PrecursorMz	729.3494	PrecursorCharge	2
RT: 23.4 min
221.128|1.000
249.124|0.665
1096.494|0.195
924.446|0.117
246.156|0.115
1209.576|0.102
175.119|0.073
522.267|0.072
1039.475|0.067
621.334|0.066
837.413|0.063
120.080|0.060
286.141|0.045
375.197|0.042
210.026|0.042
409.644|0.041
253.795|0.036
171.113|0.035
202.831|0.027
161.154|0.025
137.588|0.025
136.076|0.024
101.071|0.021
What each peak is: 120.080 [Imm-F] | 171.113 [int. LG] | 175.119 [y1] | 221.128 [a2] | 246.156 [y2] | 249.124 [b2] | 286.141 [int. LGD] | 375.197 [y3] | 522.267 [y4] | 621.334 [y5] | 837.413 [y7] | 924.446 [y8] | 1039.475 [y9] | 1096.494 [y10] | 1209.576 [y11]
Possible sequences:
- TFLGDSTDVFEAR [99%]
PTMs: none; Formula: C64H96N16O23; Theoretical neutral mass: 1456.6834 Da; Precursor mass error: +0.6 ppm; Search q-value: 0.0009; Measured neutral mass: 1456.684 Da

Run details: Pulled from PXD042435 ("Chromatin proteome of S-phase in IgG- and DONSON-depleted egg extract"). The sample was taken from Xenopus laevis. Conditions of this sample: material: egg extract replicating chromatin; fraction: band 08. Digested with trypsin. The spectra were recorded on Orbitrap Fusion Lumos.